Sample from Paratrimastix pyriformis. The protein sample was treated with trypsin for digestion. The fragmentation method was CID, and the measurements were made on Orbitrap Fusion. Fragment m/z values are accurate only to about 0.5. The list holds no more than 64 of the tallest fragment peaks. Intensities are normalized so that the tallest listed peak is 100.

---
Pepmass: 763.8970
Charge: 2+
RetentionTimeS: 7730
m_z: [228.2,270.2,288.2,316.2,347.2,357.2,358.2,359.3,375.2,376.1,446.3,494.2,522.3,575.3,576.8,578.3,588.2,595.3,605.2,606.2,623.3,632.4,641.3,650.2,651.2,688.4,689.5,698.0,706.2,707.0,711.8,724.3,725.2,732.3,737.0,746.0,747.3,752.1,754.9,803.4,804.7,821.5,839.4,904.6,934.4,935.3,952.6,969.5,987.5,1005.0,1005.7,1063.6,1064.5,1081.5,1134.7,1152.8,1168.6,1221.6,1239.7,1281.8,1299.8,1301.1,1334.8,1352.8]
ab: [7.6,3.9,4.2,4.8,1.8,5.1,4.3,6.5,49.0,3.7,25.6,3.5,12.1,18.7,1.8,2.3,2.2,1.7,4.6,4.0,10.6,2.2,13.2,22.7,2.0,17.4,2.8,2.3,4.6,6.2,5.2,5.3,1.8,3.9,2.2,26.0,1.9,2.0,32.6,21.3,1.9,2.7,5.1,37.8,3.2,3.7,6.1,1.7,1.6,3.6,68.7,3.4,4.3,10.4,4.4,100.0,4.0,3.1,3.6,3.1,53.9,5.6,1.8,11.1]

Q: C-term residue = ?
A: R = arginine.

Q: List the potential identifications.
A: NLFFTTDLESAIR (99%)

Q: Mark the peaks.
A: y2 = 288.2; y3 = 359.3; y4 = 446.3; y5 = 575.3; y6 = 688.4; y7 = 803.4; y8 = 904.6; y9 = 1005.7; y10 = 1152.8; y11 = 1299.8; y11 2+ = 650.2; y12 2+ = 707.0; b2 = 228.2; b3 = 375.2; b4 = 522.3; b5 = 623.3; b6 = 724.3; b7 = 839.4; b8 = 952.6; b9 = 1081.5; b10 = 1168.6; b11 = 1239.7; b12 = 1352.8; y2-H2O = 270.2; y9-H2O = 987.5; y10-H2O = 1134.7; y11-H2O 2+ = 641.3; b3-H2O = 357.2; b5-H2O = 605.2; b7-H2O = 821.5; b8-H2O = 934.4; b9-H2O = 1063.6; b9-NH3 = 1064.5; b11-H2O = 1221.6; a3 = 347.2; a5 = 595.3; precursor-H2O 2+ = 754.9; b3 isotope = 376.1; y6 isotope = 689.5; b6 isotope = 725.2

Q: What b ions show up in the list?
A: b2, b3, b4, b5, b6, b7, b8, b9, b10, b11 and b12.

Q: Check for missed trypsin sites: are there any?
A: There are none.

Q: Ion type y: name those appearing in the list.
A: y2, y3, y4, y5, y6, y7, y8, y9, y10, y11 and y12.

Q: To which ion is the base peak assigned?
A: What appears at m/z 1152.8 is y10, namely the last 10 residues (FTTDLESAIR), charge 1+.